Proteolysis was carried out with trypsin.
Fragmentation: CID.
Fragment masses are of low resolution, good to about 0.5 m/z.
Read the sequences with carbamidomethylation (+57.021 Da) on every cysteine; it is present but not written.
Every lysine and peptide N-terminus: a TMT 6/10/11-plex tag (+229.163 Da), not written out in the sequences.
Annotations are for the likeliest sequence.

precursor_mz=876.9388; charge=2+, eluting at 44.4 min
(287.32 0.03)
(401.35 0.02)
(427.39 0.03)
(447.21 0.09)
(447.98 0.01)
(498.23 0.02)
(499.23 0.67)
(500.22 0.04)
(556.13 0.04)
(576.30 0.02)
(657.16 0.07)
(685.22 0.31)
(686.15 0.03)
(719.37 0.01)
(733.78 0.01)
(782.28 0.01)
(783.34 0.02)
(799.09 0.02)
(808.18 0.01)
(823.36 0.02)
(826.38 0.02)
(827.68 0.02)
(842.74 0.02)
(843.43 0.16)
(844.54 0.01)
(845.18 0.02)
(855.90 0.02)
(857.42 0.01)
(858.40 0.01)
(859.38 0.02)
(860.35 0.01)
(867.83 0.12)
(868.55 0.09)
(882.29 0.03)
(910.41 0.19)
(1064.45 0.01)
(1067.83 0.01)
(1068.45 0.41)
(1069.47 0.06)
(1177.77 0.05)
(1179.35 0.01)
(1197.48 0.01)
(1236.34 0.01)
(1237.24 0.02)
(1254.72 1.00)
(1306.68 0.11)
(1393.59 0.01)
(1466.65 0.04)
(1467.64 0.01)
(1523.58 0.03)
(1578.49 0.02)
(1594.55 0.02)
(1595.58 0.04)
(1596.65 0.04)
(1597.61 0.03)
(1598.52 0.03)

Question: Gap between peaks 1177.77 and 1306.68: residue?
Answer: Taking the difference yields 128.91, in agreement with glutamate (E), residue mass 129.04.

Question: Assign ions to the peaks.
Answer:
287.32 → b1
447.21 → y4
499.23 → b3
500.22 → b3 iso1
556.13 → b4
657.16 → a5
685.22 → b5
686.15 → b5 iso1
843.43 → y8
844.54 → y8 iso1
867.83 → precursor-H2O^2+
882.29 → a7
910.41 → b7
1064.45 → b9
1068.45 → y10
1069.47 → y10 iso1
1177.77 → b10
1254.72 → y12
1306.68 → b11
1466.65 → y14
1467.64 → y14 iso1
1578.49 → b14

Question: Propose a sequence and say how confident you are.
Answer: GPDGEPQPGLESQGR (0.99)

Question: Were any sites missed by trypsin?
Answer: No missed cleavages.